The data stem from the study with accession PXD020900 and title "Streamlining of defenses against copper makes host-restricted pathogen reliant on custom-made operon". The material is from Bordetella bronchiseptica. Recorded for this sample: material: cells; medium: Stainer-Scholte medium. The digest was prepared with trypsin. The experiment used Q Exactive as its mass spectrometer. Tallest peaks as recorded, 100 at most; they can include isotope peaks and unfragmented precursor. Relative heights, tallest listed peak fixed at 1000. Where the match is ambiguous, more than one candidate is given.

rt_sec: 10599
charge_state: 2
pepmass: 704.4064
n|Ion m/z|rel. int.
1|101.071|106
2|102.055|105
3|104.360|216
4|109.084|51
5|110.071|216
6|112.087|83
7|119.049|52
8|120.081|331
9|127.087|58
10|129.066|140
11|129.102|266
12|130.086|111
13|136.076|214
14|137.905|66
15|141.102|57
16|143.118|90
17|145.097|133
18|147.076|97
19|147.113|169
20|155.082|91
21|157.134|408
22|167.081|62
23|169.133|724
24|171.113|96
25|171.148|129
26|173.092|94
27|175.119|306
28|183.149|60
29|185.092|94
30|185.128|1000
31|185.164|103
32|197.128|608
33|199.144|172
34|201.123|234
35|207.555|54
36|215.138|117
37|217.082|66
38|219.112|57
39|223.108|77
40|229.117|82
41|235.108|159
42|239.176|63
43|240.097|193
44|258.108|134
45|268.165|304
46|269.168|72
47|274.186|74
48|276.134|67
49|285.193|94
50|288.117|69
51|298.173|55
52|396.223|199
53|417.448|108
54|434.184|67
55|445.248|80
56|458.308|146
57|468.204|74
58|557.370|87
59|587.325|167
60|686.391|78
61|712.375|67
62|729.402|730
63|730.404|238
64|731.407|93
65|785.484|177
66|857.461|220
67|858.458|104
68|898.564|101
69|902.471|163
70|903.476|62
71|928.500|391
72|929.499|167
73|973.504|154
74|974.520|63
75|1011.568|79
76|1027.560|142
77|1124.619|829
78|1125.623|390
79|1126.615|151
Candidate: IAVPVAQPATWVR
Est. probability: 0.99
PTMs: none | Molecular formula: C66H106N18O16 | Intensity explained: 43% | Backbone bonds with an ion: 8 of 12 | Residues the ladder does not order: I1-A2, P8-W11
What each peak is: 101.071 Q immonium, 112.087 R-NH3 immonium, 157.134 a(2), 175.119 y(1), 185.128 b(2), 268.165 internal-AVP, 269.168 internal-AVP iso1, 274.186 y(2), 396.223 internal-PVAQ, 712.375 y(6)-NH3, 729.402 y(6), 730.404 y(6) iso1, 731.407 y(6) iso2, 857.461 y(7), 858.458 y(7) iso1, 928.500 y(8), 929.499 y(8) iso1, 1027.560 y(9), 1124.619 y(10), 1125.623 y(10) iso1
Likely co-fragmented peptide: TADFASEVAAAAAGR (2+), giving 173.092 b(2), 288.117 b(3), 445.248 y(5), 587.325 y(7), 686.391 y(8), 902.471 y(10), 973.504 y(11)